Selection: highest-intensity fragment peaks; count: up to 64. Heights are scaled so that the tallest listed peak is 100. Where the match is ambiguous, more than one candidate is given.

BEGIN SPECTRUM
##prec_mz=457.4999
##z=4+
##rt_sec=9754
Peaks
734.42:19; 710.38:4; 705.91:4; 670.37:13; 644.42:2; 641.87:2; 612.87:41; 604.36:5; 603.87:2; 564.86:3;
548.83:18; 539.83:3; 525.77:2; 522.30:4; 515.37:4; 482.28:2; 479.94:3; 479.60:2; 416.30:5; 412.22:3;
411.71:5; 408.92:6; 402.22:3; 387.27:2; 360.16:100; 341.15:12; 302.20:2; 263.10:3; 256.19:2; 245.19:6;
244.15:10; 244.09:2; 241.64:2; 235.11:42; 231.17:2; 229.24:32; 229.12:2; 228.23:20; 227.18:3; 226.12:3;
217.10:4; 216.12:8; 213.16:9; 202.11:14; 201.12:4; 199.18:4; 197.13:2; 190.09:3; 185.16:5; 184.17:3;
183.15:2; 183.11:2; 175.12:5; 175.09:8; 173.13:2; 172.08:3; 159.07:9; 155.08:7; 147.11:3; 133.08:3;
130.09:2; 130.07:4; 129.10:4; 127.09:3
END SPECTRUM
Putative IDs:
1. DFPGADPLRDVEVLRK (0.99)
Precursor error: +1.0 ppm | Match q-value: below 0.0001 | From protein: Annexin (anxa11b, A0A8M1PC84) | Location: 176-191 | Measured neutral mass: 1825.970 Da
Explained peaks:
129.10: y1-H2O
130.09: y1-NH3
147.11: y1
226.12: int PGA
235.11: a2
244.09: int GAD
263.10: b2
341.15: int PGAD
408.92: y10^3+
416.30: y3
482.28: int DPLR
515.37: y4
522.30: y14^3+
603.87: y10-H2O^2+
604.36: y10-NH3^2+
612.87: y10^2+
644.42: y5
705.91: y12^2+
710.38: int PLRDVE
734.42: y13^2+

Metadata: Species sampled: Danio rerio. Conditions of this sample: material: whole brain homogenate. Peptides were generated by digestion with trypsin. MS instrument: Q Exactive.